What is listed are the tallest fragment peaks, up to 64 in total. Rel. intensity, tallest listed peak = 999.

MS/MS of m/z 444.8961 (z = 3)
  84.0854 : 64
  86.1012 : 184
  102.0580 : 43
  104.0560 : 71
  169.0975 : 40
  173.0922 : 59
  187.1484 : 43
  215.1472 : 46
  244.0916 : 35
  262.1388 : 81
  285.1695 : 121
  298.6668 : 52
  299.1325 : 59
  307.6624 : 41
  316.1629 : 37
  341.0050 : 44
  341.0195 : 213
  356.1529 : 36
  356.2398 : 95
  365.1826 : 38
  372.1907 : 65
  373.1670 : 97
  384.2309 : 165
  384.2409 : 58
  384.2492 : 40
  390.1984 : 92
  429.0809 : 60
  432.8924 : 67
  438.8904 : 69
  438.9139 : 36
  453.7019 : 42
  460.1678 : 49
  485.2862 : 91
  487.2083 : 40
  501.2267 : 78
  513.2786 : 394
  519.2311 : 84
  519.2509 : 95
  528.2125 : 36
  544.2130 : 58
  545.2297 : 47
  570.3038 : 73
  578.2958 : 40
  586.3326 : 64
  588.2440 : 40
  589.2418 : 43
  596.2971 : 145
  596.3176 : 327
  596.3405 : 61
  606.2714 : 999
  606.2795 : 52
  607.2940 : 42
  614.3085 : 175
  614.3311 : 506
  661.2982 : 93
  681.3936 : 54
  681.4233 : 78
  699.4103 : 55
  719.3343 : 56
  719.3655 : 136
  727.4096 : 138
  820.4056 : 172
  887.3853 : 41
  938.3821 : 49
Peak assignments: 244.09 (QD internal); 262.14 (y2); 285.17 (b2); 298.67 (b5-H2O++); 307.66 (b5++); 356.24 (a3); 372.19 (y3-H2O); 373.17 (y3-NH3); 384.23 (b3); 390.20 (y3); 438.89 (prec-H2O+++); 460.17 (SEQD internal); 485.29 (a4); 501.23 (y4-H2O); 513.28 (b4); 519.23 (y4); 586.33 (a5); 589.24 (y5-NH3); 596.32 (b5-H2O); 606.27 (y5); 614.33 (b5); 699.41 (a6); 719.37 (y6); 727.41 (b6); 820.41 (y7)
Candidate sequences:
* RQVETISEQDK (confidence 0.50)
* RQVETLSEQDK (confidence 0.50)
Measured neutral mass: 1331.666 Da

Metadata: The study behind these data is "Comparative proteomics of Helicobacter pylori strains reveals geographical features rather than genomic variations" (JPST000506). The protease used was trypsin.